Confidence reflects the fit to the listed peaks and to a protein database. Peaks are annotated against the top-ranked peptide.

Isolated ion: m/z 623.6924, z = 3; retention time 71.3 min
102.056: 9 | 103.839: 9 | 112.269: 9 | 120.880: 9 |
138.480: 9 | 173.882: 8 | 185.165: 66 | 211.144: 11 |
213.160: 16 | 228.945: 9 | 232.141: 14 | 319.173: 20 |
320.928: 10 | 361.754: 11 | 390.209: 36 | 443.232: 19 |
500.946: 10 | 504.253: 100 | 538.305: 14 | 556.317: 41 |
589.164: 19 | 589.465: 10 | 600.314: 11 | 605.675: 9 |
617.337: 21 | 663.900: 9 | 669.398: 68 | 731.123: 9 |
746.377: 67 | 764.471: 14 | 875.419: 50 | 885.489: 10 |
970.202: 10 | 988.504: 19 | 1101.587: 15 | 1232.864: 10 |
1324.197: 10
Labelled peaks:
m/z 102.056: imm(E)
m/z 185.165: a2
m/z 211.144: int PI
m/z 213.160: b2
m/z 232.141: y2
m/z 319.173: y3
m/z 390.209: y4
m/z 443.232: int PIMT
m/z 504.253: y5
m/z 556.317: int PIMTI
m/z 600.314: y6-17
m/z 617.337: y6
m/z 669.398: int PIMTIL
m/z 746.377: y7
m/z 875.419: y8
m/z 988.504: y9
m/z 1101.587: y10
Leading candidate: LVPIMTILLEELNASGR
Estimated probability: 99%
PTMs: none | Formula: C83H145N21O25S | Theoretical neutral mass: 1868.0441 Da | Explained intensity: 74% | Observed mass: 1868.055 Da | Stretches of unproven order: L1-V2, P3-I7, G16-R17

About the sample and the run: Sample: Homo sapiens. Sample conditions: strain: U2OS; material: cells; method: Q Exactive HF; fraction: F6. Protease used: trypsin. MS/MS fragmentation: HCD.